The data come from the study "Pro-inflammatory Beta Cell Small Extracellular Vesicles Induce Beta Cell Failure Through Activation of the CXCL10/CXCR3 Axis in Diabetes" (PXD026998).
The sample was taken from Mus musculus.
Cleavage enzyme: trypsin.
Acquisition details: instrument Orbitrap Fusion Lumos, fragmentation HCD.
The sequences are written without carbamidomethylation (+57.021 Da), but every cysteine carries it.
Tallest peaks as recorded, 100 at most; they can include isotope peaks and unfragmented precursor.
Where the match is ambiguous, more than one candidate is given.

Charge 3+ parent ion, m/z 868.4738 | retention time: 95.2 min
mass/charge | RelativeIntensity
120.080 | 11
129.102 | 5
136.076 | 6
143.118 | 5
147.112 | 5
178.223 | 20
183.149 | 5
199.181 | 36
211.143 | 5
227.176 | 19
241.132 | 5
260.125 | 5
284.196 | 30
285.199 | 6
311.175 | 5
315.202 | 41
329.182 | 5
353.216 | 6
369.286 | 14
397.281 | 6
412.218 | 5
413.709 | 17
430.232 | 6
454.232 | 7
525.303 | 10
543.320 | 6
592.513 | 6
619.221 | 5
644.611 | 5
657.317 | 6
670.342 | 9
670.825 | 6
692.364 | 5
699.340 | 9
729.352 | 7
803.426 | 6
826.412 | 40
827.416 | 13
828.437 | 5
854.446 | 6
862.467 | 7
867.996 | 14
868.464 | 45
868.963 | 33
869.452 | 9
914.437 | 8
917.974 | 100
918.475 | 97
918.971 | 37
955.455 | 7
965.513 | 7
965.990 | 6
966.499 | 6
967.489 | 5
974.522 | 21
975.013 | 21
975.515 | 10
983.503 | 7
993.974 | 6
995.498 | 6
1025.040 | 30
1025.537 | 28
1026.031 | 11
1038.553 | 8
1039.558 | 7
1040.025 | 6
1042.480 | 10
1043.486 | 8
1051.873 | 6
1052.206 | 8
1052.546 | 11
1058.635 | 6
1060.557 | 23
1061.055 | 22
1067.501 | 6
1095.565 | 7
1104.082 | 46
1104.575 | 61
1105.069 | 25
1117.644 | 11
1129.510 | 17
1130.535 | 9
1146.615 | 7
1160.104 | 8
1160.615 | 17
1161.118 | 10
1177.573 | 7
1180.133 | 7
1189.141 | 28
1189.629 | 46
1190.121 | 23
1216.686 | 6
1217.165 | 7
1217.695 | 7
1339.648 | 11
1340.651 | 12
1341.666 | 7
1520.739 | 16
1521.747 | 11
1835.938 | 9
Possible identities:
1. LIGLSATLPNYEDVATFLRVDPAK, very strong
PTMs: none
Calculated mass: 2602.4007 Da
Mass error: -0.4 ppm
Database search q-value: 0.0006
Source protein: U5 small nuclear ribonucleoprotein 200 kDa helicase (Snrnp200, Q6P4T2)
Location: 648-671
Neutral mass: 2602.400 Da
Matched peaks: 120.080 immonium F, 129.102 y(1)-H2O, 136.076 immonium Y, 147.112 y(1), 183.149 internal LP-CO, 199.181 a(2), 211.143 internal LP, 227.176 b(2), 260.125 internal SAT, 284.196 b(3), 285.199 b(3) isotope, 315.202 y(3), 329.182 internal GLSA, 369.286 a(4), 397.281 b(4), 412.218 y(4)-H2O, 430.232 y(4), 803.426 y(14)-H2O 2+, 862.467 p-H2O 3+, 917.974 y(16) 2+, 918.475 y(16) 2+ isotope, 918.971 y(16) 2+ 2nd isotope, 965.513 y(17)-H2O 2+, 965.990 y(17)-NH3 2+, 966.499 y(17)-NH3 2+ isotope, 974.522 y(17) 2+, 1025.040 y(18) 2+, 1025.537 y(18) 2+ isotope, 1026.031 y(18) 2+ 2nd isotope, 1060.557 y(19) 2+, 1061.055 y(19) 2+ isotope, 1095.565 y(20)-NH3 2+, 1104.082 y(20) 2+, 1104.575 y(20) 2+ isotope, 1105.069 y(20) 2+ 2nd isotope, 1117.644 y(10), 1160.615 y(21) 2+, 1161.118 y(21) 2+ isotope, 1180.133 y(22)-H2O 2+, 1189.141 y(22) 2+